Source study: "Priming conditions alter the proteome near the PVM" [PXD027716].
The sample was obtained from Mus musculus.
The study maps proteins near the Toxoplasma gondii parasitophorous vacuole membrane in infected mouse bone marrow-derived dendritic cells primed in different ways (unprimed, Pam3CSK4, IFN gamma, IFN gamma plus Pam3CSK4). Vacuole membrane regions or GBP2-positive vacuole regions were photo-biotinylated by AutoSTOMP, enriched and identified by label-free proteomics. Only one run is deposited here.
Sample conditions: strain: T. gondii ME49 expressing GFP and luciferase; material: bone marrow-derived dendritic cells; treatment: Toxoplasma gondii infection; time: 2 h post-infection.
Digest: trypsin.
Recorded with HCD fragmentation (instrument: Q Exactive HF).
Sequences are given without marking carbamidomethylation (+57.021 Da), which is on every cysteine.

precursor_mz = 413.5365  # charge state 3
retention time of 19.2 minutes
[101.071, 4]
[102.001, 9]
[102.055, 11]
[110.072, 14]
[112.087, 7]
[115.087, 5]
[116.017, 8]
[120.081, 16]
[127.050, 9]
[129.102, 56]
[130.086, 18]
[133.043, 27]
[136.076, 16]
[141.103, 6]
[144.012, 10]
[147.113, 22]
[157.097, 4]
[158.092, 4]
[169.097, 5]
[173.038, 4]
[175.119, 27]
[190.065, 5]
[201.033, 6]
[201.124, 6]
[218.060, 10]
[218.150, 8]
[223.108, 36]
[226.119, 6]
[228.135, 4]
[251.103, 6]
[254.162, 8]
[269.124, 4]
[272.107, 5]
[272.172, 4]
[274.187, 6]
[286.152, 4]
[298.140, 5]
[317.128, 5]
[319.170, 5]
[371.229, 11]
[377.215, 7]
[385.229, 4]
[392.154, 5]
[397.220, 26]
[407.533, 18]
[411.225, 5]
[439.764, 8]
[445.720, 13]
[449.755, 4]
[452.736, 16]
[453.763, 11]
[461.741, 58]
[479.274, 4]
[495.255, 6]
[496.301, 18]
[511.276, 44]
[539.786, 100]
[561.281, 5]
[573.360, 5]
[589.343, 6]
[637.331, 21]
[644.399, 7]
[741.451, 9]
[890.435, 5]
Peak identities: 175.12 (y1 +R); 377.22 (y3 +TT); 637.33 (y5 +PY); 319.17 (y5(2+)); 397.22 (y6(2+) +R); 461.74 (y7(2+) +E); 511.28 (y8(2+) +V); 539.79 (y9(2+) +G); 218.06 (b2 +CG); 317.13 (b3 +V); 158.09 (y1-NH3); 452.74 (y7-H2O(2+)); 133.04 (a1); 190.07 (a2); 407.53 (prec-H2O(3+)); 129.10 (internal GV-CO); 157.10 (internal GV); 286.15 (internal ER); 102.06 (imm E); 112.09 (imm R-NH3); 136.08 (imm Y)
Possible peptides:
* CGVERPYTTR, probability 99%
Monoisotopic mass: 1237.5874 Da
Mass error: +0.3 ppm
Intensity explained: 57%
Source protein: Dedicator of cytokinesis protein 10 (Dock10, Q8BZN6)
Probable second peptide in the scan: RPNKPAELIAK/3 at m/z 412.92, with 147.11 (y1); 218.15 (y2); 254.16 (b2); 496.30 (b4); 573.36 (y5); 644.40 (y6); 741.45 (y7)